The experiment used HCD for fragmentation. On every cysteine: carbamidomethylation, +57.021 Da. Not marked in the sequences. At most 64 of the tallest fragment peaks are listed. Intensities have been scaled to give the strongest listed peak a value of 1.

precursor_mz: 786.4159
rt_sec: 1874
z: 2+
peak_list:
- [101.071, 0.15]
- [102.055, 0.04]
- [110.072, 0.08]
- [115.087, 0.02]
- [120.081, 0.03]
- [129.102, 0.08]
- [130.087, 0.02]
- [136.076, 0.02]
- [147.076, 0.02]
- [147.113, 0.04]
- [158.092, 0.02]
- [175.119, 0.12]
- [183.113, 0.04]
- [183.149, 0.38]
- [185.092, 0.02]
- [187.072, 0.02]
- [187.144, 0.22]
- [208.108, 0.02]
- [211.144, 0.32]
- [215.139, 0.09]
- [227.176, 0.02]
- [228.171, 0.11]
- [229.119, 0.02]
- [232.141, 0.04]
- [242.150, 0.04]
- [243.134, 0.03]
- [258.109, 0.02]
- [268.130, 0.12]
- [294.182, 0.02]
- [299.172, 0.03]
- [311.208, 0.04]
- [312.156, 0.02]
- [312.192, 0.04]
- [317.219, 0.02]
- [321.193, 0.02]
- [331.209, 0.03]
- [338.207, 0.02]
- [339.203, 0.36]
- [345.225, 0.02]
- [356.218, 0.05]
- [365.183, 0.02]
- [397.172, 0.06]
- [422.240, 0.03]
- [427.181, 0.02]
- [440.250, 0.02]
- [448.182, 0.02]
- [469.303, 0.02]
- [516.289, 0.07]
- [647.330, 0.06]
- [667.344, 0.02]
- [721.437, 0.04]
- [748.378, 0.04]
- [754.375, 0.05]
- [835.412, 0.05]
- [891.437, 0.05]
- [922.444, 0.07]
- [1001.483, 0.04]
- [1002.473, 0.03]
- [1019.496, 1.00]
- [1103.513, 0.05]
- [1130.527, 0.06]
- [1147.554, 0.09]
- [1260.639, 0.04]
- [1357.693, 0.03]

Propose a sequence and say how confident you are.
TLPLQPSSTMGQVGR
Est. probability: 0.99
Close rivals: n/a

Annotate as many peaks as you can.
1019.496 -> y10; 183.149 -> int(LP-CO); 339.203 -> int(PLQ); 211.144 -> int(LP); 187.144 -> a2; 101.071 -> immonium Q; 175.119 -> y1; 1147.554 -> y11; 215.139 -> b2; 922.444 -> y9; 516.289 -> y5; 647.330 -> y6; 1130.527 -> y11-NH3; 835.412 -> y8; 312.192 -> b3; 232.141 -> y2; 1001.483 -> y10-H2O; 748.378 -> y7; 1260.639 -> y12; 242.150 -> int(LQ); 1002.473 -> y10-NH3; 1357.693 -> y13; 331.209 -> y3; 294.182 -> b3-H2O; 158.092 -> y1-NH3; 185.092 -> int(PS)

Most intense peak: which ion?
m/z 1019.496 is identified as y10, representing the last 10 residues (PSSTMGQVGR), charge 1+.

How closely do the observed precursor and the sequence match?
The m/z should be 786.4141 in theory, so the error is +2.2 ppm.